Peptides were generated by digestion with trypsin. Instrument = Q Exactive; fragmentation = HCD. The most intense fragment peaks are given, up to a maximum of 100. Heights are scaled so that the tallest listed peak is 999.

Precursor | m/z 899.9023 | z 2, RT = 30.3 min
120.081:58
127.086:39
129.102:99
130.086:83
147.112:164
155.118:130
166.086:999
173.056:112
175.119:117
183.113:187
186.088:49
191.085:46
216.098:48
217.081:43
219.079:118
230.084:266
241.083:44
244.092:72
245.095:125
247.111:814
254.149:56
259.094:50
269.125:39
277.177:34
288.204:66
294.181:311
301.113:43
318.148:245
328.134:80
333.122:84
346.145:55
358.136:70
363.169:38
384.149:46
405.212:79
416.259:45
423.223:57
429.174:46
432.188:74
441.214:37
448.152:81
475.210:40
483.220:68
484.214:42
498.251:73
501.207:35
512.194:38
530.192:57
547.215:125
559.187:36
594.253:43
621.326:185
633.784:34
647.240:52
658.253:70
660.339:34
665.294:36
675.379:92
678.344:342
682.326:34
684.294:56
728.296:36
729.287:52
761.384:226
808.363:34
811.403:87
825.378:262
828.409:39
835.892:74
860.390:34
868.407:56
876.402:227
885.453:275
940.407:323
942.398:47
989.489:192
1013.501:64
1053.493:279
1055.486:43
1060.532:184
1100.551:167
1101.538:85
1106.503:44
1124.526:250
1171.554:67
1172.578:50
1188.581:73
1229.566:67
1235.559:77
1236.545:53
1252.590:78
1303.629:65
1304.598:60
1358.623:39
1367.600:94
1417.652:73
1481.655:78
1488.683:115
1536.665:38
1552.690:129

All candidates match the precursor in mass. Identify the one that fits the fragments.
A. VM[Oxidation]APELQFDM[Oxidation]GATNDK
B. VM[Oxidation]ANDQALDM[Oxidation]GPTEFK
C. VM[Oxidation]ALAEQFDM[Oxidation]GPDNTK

VM[Oxidation]ANDQALDM[Oxidation]GPTEFK, labeled B. Totals of matched b and y ions: 5 for A, 17 for B and 5 for C.

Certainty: near certain, 99%
Fragment assignments:
  120.08 imm F
  129.10 y1-H2O
  130.09 y1-NH3
  147.11 y1
  183.11 b2-CH4SO
  186.09 int AN
  191.09 int M[Oxidation]A-CO
  216.10 int DQ-CO
  219.08 int M[Oxidation]A
  244.09 int DQ
  247.11 b2
  254.15 b3-CH4SO
  294.18 y2
  301.11 int AND
  318.15 b3
  333.12 int M[Oxidation]AN
  358.14 int NDQ
  405.21 y3-H2O
  423.22 y3
  429.17 int ANDQ
  432.19 b4
  448.15 int M[Oxidation]AND
  483.22 b5-CH4SO
  530.19 b5-NH3
  547.22 b5
  621.33 y5
  658.25 b6-NH3
  660.34 y6-H2O
  678.34 y6
  728.30 b7-H2O
  729.29 b7-NH3
  761.38 y7-CH4SO
  825.38 y7
  876.40 y8-CH4SO
  940.41 y8
  989.49 y9-CH4SO
  1053.49 y9
  1060.53 y10-CH4SO
  1106.50 y10-H2O
  1124.53 y10
  1188.58 y11-CH4SO
  1235.56 y11-NH3
  1252.59 y11
  1367.60 y12
  1417.65 y13-CH4SO
  1481.66 y13
  1488.68 y14-CH4SO
  1552.69 y14